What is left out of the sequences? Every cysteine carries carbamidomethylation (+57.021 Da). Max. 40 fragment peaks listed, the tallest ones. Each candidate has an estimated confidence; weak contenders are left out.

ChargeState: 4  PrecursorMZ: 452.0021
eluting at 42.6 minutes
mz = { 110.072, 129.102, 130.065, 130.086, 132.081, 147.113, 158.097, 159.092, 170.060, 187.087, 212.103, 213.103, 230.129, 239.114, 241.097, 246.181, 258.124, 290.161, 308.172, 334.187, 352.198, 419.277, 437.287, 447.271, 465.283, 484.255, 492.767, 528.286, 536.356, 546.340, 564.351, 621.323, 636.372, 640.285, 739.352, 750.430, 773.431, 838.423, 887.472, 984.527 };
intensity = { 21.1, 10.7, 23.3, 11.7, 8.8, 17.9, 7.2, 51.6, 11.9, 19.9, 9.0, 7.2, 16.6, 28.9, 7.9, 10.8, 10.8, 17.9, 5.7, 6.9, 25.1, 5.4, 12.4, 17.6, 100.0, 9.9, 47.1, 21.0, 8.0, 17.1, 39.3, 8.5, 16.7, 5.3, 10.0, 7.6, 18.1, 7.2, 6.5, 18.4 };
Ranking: {"HTLLVWAPNHYQVVK": "99%"}
Modifications: none
Molecular formula: C86H129N23O20
Calculated mass: 1803.9784 Da
Mass error: +0.5 ppm
Explained intensity: 83%
From protein: Solute carrier family 15 member 1 (SLC15A1, P46059)
Position in protein: 460-474
Residues whose order the peaks leave open: H1-T2, Y11-V13
Fragment assignments:
147.113 → y1
246.181 → y2
636.372 → y5
773.431 → y6
887.472 → y7
984.527 → y8
492.767 → y8^2
528.286 → y9^2
621.323 → y10^2
239.114 → b2
352.198 → b3
465.283 → b4
564.351 → b5
750.430 → b6
129.102 → y1-H2O
130.086 → y1-NH3
484.255 → y8-NH3^2
334.187 → b3-H2O
447.271 → b4-H2O
546.340 → b5-H2O
437.287 → a4
536.356 → a5
212.103 → internal-PN
230.129 → internal-WA-CO
258.124 → internal-WA
640.285 → internal-PNHYQ
739.352 → internal-PNHYQV
110.072 → immonium H
159.092 → immonium W

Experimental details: Species of origin: Homo sapiens. Cleaved with trypsin. Fragmentation type: HCD.